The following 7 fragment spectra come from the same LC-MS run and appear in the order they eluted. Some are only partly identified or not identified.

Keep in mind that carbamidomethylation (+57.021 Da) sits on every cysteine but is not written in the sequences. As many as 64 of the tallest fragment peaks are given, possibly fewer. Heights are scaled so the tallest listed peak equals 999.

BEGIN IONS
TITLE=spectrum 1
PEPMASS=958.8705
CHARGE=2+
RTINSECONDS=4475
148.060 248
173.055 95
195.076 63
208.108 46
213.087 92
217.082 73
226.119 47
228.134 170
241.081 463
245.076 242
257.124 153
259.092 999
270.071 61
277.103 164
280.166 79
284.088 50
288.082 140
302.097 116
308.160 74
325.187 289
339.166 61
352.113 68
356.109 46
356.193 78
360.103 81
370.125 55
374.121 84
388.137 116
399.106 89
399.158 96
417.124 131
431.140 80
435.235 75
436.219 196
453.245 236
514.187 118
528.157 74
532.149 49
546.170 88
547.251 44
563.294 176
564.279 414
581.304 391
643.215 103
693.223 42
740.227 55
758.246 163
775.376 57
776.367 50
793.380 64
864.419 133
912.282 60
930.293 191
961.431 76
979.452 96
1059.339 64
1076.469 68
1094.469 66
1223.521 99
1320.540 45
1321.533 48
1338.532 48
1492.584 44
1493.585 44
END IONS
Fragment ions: y(1) = 148.060 | y(2) = 277.103 | y(6) = 693.223 | b(2) = 226.119 | b(3) = 325.187 | b(4) = 453.245 | b(5) = 581.304 | b(7) = 793.380 | b(8) = 864.419 | b(9) = 979.452 | b(10) = 1094.469 | b(11) = 1223.521 | b(12) = 1338.532 | y(2)-H2O = 259.092 | y(3)-H2O = 388.137 | b(2)-H2O = 208.108 | b(3)-NH3 = 308.160 | b(4)-H2O = 435.235 | b(4)-NH3 = 436.219 | b(5)-H2O = 563.294 | b(5)-NH3 = 564.279 | b(7)-H2O = 775.376 | b(9)-H2O = 961.431 | b(10)-H2O = 1076.469 | b(12)-H2O = 1320.540 | b(14)-H2O = 1492.584 | DG internal = 173.055 | PD internal = 213.087 | DE-CO internal = 217.082 | VQ internal = 228.134 | DE internal = 245.076 | QQ internal = 257.124 | DGD internal = 288.082 | DAD internal = 302.097 | DEE-H2O internal = 356.109 | VQQ internal = 356.193 | DDE internal = 360.103 | DEE internal = 374.121 | DADD internal = 417.124 | ADDE internal = 431.140 | b(12)-H2O iso1 = 1321.533 | b(14)-H2O iso1 = 1493.585
Suggested sequence: QPVQQPDADDEDGDEEE as its M+1 isotope
Estimated confidence: 99%
Modifications: none; Explained intensity: 74%; Bond coverage: 12 of 16

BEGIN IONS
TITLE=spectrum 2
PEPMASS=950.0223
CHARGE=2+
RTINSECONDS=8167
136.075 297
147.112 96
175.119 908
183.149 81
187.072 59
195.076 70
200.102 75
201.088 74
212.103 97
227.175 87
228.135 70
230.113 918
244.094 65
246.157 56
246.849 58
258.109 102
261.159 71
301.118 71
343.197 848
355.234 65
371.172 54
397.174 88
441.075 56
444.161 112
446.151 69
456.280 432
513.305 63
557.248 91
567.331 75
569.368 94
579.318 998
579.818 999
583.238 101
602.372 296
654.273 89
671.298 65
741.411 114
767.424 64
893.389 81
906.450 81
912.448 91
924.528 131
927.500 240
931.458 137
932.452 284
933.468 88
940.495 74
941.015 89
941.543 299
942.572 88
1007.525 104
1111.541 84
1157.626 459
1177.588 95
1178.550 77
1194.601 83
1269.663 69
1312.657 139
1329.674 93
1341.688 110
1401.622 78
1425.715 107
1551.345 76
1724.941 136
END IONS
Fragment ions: y(1) = 175.119 | y(5) = 602.372 | y(8) = 941.543 | y(10) = 1157.626 | y(10) 2+ = 579.318 | y(12) = 1329.674 | b(2) = 230.113 | b(3) = 343.197 | b(4) = 456.280 | b(5) = 569.368 | b(7) = 741.411 | y(8)-NH3 = 924.528 | y(12)-NH3 = 1312.657 | b(2)-H2O = 212.103 | parent-NH3 2+ = 941.015 | II internal = 227.175 | QII internal = 355.234 | y(10) 2+ iso1 = 579.818
Suggested sequence: TQIILGDSEPIESALRR as its M+1 isotope
Estimated confidence: 99%
Modifications: none; Explained intensity: 62%; Bond coverage: 8 of 16

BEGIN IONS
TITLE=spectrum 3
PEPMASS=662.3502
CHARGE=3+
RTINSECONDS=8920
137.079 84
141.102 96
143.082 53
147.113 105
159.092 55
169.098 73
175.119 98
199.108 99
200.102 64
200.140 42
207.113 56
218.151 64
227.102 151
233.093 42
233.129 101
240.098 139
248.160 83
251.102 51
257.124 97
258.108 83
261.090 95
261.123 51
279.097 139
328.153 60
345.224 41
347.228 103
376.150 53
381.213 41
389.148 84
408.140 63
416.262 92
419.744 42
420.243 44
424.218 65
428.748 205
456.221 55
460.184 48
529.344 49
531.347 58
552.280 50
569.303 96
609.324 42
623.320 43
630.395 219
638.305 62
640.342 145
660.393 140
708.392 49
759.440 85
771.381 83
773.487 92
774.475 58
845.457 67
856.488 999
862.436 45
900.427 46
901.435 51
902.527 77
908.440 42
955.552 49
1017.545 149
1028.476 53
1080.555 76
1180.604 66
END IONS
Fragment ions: y(1) = 175.119 | y(3) = 345.224 | y(4) = 416.262 | y(5) = 529.344 | y(6) = 630.395 | y(7) = 759.440 | y(8) = 856.488 | y(8) 2+ = 428.748 | y(9) = 955.552 | b(2) = 200.102 | b(4) = 456.221 | b(5) = 569.303 | b(6) = 640.342 | b(7) = 771.381 | b(8) = 900.427 | b(9) = 1028.476 | y(8)-H2O 2+ = 419.744 | b(5)-NH3 = 552.280 | b(6)-NH3 = 623.320 | AA internal = 143.082 | PE-CO internal = 199.108 | PE internal = 227.102 | ME-CO internal = 233.093 | EQ-H2O internal = 240.098 | QQ internal = 257.124 | EQ internal = 258.108 | ME internal = 261.090 | MEQ internal = 389.148 | AMEQ internal = 460.184 | y(8)-H2O 2+ iso1 = 420.243 | b(8) iso1 = 901.435
Suggested sequence: AQQQLAMEQVPETLAAVR as its M+2 isotope
Estimated confidence: 99%
Modifications: none; Explained intensity: 59%; Bond coverage: 14 of 17

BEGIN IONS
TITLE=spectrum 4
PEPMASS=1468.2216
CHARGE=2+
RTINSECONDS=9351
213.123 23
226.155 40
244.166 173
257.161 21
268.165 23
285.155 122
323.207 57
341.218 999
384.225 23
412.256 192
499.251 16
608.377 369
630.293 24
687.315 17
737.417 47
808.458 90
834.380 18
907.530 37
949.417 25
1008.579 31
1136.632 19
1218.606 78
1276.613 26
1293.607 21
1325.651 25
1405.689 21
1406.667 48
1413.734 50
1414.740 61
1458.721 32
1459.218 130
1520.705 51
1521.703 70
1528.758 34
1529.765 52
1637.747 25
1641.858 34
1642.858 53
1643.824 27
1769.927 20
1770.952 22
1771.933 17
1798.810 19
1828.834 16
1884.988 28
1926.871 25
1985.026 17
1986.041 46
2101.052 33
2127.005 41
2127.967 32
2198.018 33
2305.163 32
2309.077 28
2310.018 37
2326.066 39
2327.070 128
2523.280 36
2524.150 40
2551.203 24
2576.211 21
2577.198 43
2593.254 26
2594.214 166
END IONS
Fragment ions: y(2) = 244.166 | y(3) = 341.218 | y(17) = 1884.988 | y(18) = 1986.041 | y(19) = 2101.052 | y(21) = 2305.163 | y(22) 2+ = 1218.606 | y(23) = 2551.203 | y(24) 2+ = 1325.651 | b(3) = 285.155 | b(4) = 384.225 | b(5) = 499.251 | b(6) = 630.293 | b(7) = 687.315 | b(8) = 834.380 | b(9) = 949.417 | b(24) = 2594.214 | y(2)-H2O = 226.155 | y(3)-H2O = 323.207 | b(24)-H2O = 2576.211 | b(24)-NH3 = 2577.198 | a(3) = 257.161 | parent-H2O 2+ = 1458.721 | parent-NH3 2+ = 1459.218
Suggested sequence: NAVVDMGFDTSKLDNYQTVAEPVVPPK as its M+1 isotope
Estimated confidence: 90%
Modifications: none; Explained intensity: 53%; Bond coverage: 10 of 26

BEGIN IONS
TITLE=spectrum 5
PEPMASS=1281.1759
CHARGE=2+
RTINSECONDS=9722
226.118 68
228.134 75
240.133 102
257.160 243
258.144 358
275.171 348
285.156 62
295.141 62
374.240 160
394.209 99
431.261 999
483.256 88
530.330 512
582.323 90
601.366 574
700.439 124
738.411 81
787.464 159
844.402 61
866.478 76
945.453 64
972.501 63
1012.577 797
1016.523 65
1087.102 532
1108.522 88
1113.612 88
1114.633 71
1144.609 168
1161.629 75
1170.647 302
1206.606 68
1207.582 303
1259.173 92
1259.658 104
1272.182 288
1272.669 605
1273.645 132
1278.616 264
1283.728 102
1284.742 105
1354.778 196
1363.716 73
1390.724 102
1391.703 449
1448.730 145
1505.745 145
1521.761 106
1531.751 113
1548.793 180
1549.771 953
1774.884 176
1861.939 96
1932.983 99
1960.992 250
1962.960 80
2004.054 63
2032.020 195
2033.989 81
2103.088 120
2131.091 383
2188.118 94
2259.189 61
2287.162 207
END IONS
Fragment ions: y(2) = 275.171 | y(3) = 374.240 | y(4) = 431.261 | y(5) = 530.330 | y(6) = 601.366 | y(7) = 700.439 | y(8) = 787.464 | y(11) = 1012.577 | y(12) = 1113.612 | y(13) = 1170.647 | y(14) = 1283.728 | y(15) = 1354.778 | y(22) 2+ = 1087.102 | y(23) 2+ = 1144.609 | b(7) = 844.402 | b(8) = 945.453 | b(9) = 1108.522 | b(10) = 1207.582 | b(11) = 1278.616 | b(12) = 1391.703 | b(13) = 1448.730 | b(14) = 1549.771 | b(17) = 1774.884 | b(18) = 1861.939 | b(19) = 1960.992 | b(20) = 2032.020 | b(20) 2+ = 1016.523 | b(21) = 2131.091 | b(22) = 2188.118 | b(23) = 2287.162 | y(2)-H2O = 257.160 | y(2)-NH3 = 258.144 | b(14)-H2O = 1531.751 | a(12) = 1363.716 | a(19) = 1932.983 | a(21) = 2103.088 | a(23) = 2259.189 | parent-H2O 2+ = 1272.182 | parent-NH3 2+ = 1272.669 | PGA internal = 226.118 | VQ internal = 228.134 | GVQ internal = 285.156 | PGASVA internal = 483.256 | y(14) iso1 = 1284.742
Suggested sequence: CLN[+0.9840]GLRETYVALGTPGASVAVGVQK
Estimated confidence: 90%
Modifications: deamidation on N3; Explained intensity: 86%; Bond coverage: 17 of 24

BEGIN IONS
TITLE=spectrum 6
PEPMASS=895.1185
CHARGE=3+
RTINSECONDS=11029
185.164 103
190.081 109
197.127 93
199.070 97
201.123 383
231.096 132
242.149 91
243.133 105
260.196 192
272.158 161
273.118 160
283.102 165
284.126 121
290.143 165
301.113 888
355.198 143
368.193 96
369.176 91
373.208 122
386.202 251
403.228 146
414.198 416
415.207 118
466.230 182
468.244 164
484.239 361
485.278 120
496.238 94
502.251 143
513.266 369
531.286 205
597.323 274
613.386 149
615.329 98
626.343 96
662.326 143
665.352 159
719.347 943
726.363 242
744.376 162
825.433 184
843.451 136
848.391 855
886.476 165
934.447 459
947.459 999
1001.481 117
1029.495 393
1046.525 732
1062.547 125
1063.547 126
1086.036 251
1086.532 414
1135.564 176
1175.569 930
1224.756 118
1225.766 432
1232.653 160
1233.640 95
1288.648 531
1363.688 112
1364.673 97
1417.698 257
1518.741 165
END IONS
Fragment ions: y(2) = 260.196 | y(5) = 665.352 | y(8) = 934.447 | y(9) = 1062.547 | y(11) = 1232.653 | y(12) = 1363.688 | y(19) 2+ = 1029.495 | y(20) 2+ = 1086.036 | b(3) = 301.113 | b(4) = 414.198 | b(5) = 513.266 | b(6) = 626.343 | b(11) = 1135.564 | y(13)-NH3 = 1417.698 | b(3)-H2O = 283.102 | b(5)-NH3 = 496.238 | b(20)-NH3 2+ = 1001.481 | a(3) = 273.118 | a(4) = 386.202 | y(9) iso1 = 1063.547 | y(20) 2+ iso1 = 1086.532
Suggested sequence: N[+0.9840]GQIVIGSTYTNAMGLKPGDEFEIK
Estimated confidence: 80%
Alternative assignments: NGQ[+0.9840]IVIGSTYTNAMGLKPGDEFEIK (prob. 5%)

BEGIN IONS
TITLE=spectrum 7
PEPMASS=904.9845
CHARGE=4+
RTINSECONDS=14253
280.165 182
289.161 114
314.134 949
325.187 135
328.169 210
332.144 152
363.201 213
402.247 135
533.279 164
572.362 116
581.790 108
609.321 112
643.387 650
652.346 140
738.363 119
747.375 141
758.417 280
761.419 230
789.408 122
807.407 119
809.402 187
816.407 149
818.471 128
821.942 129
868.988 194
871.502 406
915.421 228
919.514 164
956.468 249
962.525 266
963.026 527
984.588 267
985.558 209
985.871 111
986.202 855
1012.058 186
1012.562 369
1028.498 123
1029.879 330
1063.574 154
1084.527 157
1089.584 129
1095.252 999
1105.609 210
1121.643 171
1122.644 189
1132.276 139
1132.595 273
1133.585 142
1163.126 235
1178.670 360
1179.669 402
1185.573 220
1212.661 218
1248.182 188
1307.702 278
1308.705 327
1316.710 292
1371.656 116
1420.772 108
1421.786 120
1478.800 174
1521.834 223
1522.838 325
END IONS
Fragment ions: y(2) = 289.161 | y(3) = 402.247 | y(5) = 572.362 | y(6) = 643.387 | y(7) = 758.417 | y(8) = 871.502 | y(9) = 984.588 | y(10) = 1121.643 | y(11) = 1178.670 | y(29) 3+ = 1029.879 | y(31) 3+ = 1095.252 | b(3) = 332.144 | b(3)-H2O = 314.134 | b(27)-NH3 2+ = 1420.772 | y(10) iso1 = 1122.644 | y(11) iso1 = 1179.669
Suggested sequence: TTEPVM[+15.9949]PNVHAVDSVVSTTITLKGHLLDAGIINR as its M+2 isotope
Estimated confidence: 50%
Alternative assignments: TTEPVM[+15.9949]PN[+0.9840]VHAVDSVVSTTITLKGHLLDAGIINR as its M+1 isotope (prob. 40%)

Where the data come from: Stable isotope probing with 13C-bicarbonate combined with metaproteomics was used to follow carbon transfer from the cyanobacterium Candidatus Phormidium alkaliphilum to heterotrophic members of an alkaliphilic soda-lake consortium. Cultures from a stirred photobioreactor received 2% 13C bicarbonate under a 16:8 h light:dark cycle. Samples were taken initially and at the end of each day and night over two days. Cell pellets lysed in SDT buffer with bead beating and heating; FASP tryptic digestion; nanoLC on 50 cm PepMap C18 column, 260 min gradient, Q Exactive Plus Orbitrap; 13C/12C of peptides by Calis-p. Sample conditions: organism: cyanobacterial consortium (Candidatus Phormidium alkaliphilum with heterotrophic bacteria); material: cell pellet; treatment: 13C-bicarbonate (2% 13C); setting: stirred photobioreactor, 16:8 h light:dark. Digest: trypsin. The data were collected using HCD fragmentation.